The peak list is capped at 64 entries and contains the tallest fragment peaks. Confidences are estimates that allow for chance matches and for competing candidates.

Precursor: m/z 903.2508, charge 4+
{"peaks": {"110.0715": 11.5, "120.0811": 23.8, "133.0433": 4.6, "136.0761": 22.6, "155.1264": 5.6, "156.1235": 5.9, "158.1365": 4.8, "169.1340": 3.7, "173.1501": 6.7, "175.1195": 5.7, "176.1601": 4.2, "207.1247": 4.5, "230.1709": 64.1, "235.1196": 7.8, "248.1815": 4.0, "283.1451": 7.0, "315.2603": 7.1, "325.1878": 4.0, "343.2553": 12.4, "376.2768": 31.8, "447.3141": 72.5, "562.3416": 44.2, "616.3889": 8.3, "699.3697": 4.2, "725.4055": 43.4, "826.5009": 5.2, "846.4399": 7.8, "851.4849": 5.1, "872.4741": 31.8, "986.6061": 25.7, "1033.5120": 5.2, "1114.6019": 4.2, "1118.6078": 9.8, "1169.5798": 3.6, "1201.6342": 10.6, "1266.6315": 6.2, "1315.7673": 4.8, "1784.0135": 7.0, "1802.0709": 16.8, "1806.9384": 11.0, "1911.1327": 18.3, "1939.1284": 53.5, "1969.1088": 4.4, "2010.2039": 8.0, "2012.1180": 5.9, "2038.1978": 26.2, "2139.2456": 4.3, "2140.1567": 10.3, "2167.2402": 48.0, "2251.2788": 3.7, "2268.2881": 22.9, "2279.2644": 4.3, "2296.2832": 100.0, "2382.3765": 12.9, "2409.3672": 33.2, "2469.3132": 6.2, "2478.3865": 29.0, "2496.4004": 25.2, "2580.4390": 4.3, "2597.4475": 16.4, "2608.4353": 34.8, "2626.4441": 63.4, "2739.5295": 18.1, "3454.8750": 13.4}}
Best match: (+229.16)-INGK(+229.16)DSIEK(+229.16)EHVEEISELFYDAK(+229.16)
Assignment confidence: secure, 99%
Modified residues: a TMT 6/10/11-plex tag on the N-terminus, a TMT 6/10/11-plex tag on K4, a TMT 6/10/11-plex tag on K9 and a TMT 6/10/11-plex tag on K23; Elemental formula: C151[13C]16H265N33[15N]4O50; Calculated monoisotopic mass: 3608.9749 Da; Cleavages seen: 15 of 22; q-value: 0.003; Observed mass: 3608.974 Da
Peak labels:
110.0715  imm(H)
120.0811  imm(F)
136.0761  imm(Y)
230.1709  tag ion
315.2603  a1
343.2553  b1
376.2768  y1
447.3141  y2
562.3416  y3
725.4055  y4
872.4741  y5
986.6061  b5
1114.6019  y7
1201.6342  y8
1315.7673  b8
1802.0709  b10
1911.1327  a11
1939.1284  b11
2010.2039  a12
2038.1978  b12
2139.2456  a13
2167.2402  b13
2268.2881  a14
2279.2644  b14-NH3
2296.2832  b14
2409.3672  b15
2478.3865  b16-H2O
2496.4004  b16
2608.4353  b17-NH3

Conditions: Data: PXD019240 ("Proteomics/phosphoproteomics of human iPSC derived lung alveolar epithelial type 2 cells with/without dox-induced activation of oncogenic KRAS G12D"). The sample was obtained from Homo sapiens. Enzyme used for proteolysis: trypsin. Instrument of acquisition: Q Exactive HF-X. The peak lists were processed by MaxQuant, which moves fragments of known charge to their 1+ m/z.